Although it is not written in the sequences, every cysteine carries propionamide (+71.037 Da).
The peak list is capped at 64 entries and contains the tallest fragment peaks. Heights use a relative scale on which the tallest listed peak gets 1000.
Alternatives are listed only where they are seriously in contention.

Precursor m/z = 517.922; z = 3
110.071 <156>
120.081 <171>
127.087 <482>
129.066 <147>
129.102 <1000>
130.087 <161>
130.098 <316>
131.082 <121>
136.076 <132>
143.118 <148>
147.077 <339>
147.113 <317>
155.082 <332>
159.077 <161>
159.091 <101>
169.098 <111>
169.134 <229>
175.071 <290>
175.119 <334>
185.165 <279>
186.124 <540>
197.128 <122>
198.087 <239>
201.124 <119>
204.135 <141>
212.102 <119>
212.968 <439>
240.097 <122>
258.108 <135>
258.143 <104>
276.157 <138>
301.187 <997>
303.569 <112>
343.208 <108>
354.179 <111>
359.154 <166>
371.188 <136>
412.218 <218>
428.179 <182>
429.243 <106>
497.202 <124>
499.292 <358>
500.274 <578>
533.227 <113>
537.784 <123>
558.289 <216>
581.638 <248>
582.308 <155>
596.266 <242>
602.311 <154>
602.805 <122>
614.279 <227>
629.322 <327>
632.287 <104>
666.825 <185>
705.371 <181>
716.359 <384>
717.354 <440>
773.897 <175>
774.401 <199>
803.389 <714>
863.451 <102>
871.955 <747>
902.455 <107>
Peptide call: SSTTSSVVSSAEQPGK
Confidence: very high, 99%
Other possibilities: nothing close
Formula: C62H106N18O28 | Explained intensity: 40% | Order taken from the database: T3-V7
Fragment annotation:
ion	m/z
y1-H2O	129.102
y1-NH3	130.087
a2	147.077
y1	147.113
b2	175.071
y2-H2O	186.124
y2	204.135
b3-H2O	258.108
y3	301.187
b4-H2O	359.154
y4-NH3	412.218
y4	429.243
b6-H2O	533.227
y5	558.289
y6	629.322
b7-H2O	632.287
y7	716.359
y8	803.389
y9	902.455

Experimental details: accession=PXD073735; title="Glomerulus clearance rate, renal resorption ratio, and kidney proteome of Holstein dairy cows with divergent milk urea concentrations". The sample under study is from Bos taurus. Kidney cortex and medulla powder was lysed, separated by SDS-PAGE, and each lane cut into 10 slices for in-gel trypsin digestion. Peptides were run on EASY-nLC 1200 C18 nanoLC with a Q Exactive HF Orbitrap; slice data merged per animal. Experimental condition: strain: German Holstein; material: kidney cortex and medulla; medium: total mixed ration, 15% crude protein. The peptides come from proteins digested with trypsin. The instrument was Q Exactive HF.